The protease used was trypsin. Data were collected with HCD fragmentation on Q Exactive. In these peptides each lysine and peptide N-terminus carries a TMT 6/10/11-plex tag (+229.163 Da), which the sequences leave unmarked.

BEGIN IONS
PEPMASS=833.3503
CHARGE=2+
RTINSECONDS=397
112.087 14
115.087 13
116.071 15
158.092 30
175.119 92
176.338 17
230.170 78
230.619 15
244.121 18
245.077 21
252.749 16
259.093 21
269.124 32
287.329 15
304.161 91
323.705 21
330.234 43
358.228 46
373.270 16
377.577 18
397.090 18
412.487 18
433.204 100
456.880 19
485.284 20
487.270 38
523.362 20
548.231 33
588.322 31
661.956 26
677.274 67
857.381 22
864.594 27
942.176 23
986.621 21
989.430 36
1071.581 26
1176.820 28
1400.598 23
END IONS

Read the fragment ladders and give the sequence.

Converting the precursor at m/z 833.3503 (2+) to neutral mass gives 1664.686 Da.

Series: y; read from: C-terminus; start: water plus a proton (19.018):
y1 175.119: +156.101 = R
y2 304.161: +129.042 = E
y3 433.204: +129.043 = E
y4 548.231: +115.027 = D
y5 677.274: +129.043 = E
The last y ion falls 988.42 short of MH+, which corresponds to an unread stretch

From a start of one proton (1.007), the b ions read from the N-terminal end:
b1 358.228: +357.221 = Q with the terminal +229.16
b2 487.270: +129.042 = E
b? 989.430: +502.160 = an unread stretch

What the steps support is QE[502.160]EDEER; they leave the rest open.

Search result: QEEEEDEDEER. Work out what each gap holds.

Gap 502.160 -> EEED (502.155)
Peptide mass: 1664.685 Da (calculated).

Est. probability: 0.99
Peak identities:
immonium R-NH3: 112.087
y1-NH3: 158.092
y1: 175.119
cleaved tag: 230.170
internal-ED: 245.077
internal-EE: 259.093
y2: 304.161
a1: 330.234
b1: 358.228
y3: 433.204
b2: 487.270
y4: 548.231
a3: 588.322
y5: 677.274
b5-NH3: 857.381
b6: 989.430